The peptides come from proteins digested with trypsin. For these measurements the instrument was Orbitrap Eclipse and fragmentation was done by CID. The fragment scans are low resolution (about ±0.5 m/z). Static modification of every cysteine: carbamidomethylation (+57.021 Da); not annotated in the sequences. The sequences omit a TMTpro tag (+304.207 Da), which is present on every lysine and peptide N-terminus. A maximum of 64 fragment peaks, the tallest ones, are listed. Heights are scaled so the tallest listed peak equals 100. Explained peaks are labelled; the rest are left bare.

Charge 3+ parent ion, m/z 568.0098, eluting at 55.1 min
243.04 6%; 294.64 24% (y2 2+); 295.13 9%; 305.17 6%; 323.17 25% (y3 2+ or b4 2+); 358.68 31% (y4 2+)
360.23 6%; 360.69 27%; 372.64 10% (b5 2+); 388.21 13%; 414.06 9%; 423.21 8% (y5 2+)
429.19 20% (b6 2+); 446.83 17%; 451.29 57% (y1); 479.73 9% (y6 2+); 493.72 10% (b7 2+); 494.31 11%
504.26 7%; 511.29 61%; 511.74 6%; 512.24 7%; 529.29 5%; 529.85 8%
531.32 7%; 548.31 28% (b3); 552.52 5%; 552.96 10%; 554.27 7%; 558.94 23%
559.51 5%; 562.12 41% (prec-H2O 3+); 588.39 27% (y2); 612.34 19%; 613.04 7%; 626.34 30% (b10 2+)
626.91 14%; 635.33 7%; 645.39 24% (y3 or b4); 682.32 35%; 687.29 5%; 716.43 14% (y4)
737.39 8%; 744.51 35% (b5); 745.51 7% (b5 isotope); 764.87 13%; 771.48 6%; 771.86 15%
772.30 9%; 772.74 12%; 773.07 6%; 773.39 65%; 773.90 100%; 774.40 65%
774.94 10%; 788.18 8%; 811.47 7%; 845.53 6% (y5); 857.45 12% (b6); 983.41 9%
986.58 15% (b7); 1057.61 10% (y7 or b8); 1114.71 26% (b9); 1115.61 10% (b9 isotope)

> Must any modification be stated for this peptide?
No, nothing to report.

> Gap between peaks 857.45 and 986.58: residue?
Spacing 129.13 -> glutamate (E), residue mass 129.04.

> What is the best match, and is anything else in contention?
{"ATAPVLEAGHK": "99%"}